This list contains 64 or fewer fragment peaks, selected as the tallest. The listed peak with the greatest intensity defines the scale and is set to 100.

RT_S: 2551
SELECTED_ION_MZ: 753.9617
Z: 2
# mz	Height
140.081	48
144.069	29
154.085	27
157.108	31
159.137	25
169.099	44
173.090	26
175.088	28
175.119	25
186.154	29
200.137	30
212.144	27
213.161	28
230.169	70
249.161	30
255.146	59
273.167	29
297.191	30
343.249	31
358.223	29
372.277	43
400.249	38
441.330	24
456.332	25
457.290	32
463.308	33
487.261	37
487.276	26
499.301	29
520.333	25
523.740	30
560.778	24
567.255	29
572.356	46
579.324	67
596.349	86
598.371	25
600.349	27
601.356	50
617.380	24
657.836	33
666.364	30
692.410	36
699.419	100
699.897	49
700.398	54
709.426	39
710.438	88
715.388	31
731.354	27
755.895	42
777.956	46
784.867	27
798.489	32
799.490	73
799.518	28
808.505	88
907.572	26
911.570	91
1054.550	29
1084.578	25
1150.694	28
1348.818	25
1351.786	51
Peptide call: (+229.16)-GAELVVIPAGVPR - 99%
Calculated monoisotopic mass: 1505.9133 Da
Error: -2.9 ppm
Matched intensity: 36%
Bonds covered: 8 of 12
Protein match: malate dehydrogenase (HaLaN_13211, A0A699ZBT6)
Protein positions: 73-85
Residues the ladder does not order: G1-A2, A9-P12
Peak assignments: 157.108 -> y1-H2O; 175.119 -> y1; 230.169 -> cleaved tag; 255.146 -> y2-NH3; 358.223 -> b2; 487.276 -> b3; 499.301 -> y5; 572.356 -> a4; 579.324 -> y6-NH3; 596.349 -> y6; 600.349 -> b4; 692.410 -> y7-NH3; 699.419 -> b5; 709.426 -> y7; 798.489 -> b6; 808.505 -> y8; 907.572 -> y9; 911.570 -> b7

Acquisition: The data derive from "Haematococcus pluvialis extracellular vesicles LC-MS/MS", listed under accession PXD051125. Sample details: organism: Haematococcus pluvialis; material: extracellular vesicles from culture medium; treatment: high light (350 µmol/m2/s) and sodium acetate (45 mM) stress; extract: exosome protein extraction kit, tryptic peptides; method: TMT labelling, HPLC fractionation, LC-MS/MS. Proteolytic enzyme: trypsin.